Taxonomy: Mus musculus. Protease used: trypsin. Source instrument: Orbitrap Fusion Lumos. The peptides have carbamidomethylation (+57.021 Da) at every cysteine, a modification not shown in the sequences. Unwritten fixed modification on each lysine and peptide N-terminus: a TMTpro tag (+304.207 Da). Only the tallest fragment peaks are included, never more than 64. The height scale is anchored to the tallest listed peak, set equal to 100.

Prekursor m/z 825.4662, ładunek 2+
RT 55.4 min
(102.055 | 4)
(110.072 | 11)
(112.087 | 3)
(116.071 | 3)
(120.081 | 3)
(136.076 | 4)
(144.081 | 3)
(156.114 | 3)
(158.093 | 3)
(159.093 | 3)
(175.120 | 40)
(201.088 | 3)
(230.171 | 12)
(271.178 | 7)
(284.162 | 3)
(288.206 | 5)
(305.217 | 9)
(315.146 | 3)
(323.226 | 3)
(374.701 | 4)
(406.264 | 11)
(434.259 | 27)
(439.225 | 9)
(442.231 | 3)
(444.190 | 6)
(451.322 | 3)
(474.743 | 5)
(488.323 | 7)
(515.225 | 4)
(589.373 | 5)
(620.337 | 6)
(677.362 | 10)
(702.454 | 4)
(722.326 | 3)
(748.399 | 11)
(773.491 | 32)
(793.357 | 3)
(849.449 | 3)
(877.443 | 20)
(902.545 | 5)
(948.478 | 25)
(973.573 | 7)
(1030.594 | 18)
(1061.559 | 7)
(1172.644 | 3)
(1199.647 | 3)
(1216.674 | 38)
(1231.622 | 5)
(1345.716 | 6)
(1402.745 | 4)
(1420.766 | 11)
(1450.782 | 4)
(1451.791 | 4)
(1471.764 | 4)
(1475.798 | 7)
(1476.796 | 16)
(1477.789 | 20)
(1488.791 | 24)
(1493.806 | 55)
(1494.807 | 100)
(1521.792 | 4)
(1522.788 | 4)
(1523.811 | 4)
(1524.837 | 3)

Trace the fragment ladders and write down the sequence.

Precursor: m/z 825.4662; charge: 2+; neutral mass: 1648.918 Da.

y-ion series, C-terminus onward, starting at 19.018 (water plus a proton):
y1 175.120: +156.102 = R
y2 288.206: +113.086 = L/I
y4 488.323: +200.117 = a gap (could be L/I + S, or T + V, in either order)
y5 589.373: +101.050 = T
y6 702.454: +113.081 = L/I
y7 773.491: +71.037 = A
y8 902.545: +129.054 = E
y9 973.573: +71.028 = A
y10 1030.594: +57.021 = G
y11 1216.674: +186.080 = W
MH+ - last y ion: 433.25 = E with the terminal +304.21

b series, N-terminal end first, starting from the mass of a proton (1.007):
b1 434.259: +433.252 = E with the terminal +304.21
b2 620.337: +186.078 = W
b3 677.362: +57.025 = G
b4 748.399: +71.037 = A
b5 877.443: +129.044 = E
b6 948.478: +71.035 = A
b7 1061.559: +113.081 = L/I

Reading, N- to C-terminus: EWGAEALT[gap 200.117]LR (unresolved stretches are given as masses). L stands for leucine or isoleucine, which have the same mass.

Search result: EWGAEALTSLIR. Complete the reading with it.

The gap of 200.117 is SL, calculated 200.116.
Calculated mass 1648.911 Da; observed 1648.918 Da.

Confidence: 99%
Peak assignments:
mz,ion
175.120,y1 +R
288.206,y2 +I
488.323,y4 +SL
589.373,y5 +T
702.454,y6 +L
773.491,y7 +A
902.545,y8 +E
973.573,y9 +A
1030.594,y10 +G
1216.674,y11 +W
434.259,b1 +E
620.337,b2 +W
677.362,b3 +G
748.399,b4 +A
877.443,b5 +E
948.478,b6 +A
1061.559,b7 +L
158.093,y1-17
271.178,y2-17
1199.647,y11-17
1231.622,b9-18
406.264,a1
849.449,a5
201.088,int AE
315.146,int WGA
444.190,int WGAE
102.055,immonium E
112.087,immonium R-17
159.093,immonium W
305.217,cleaved tag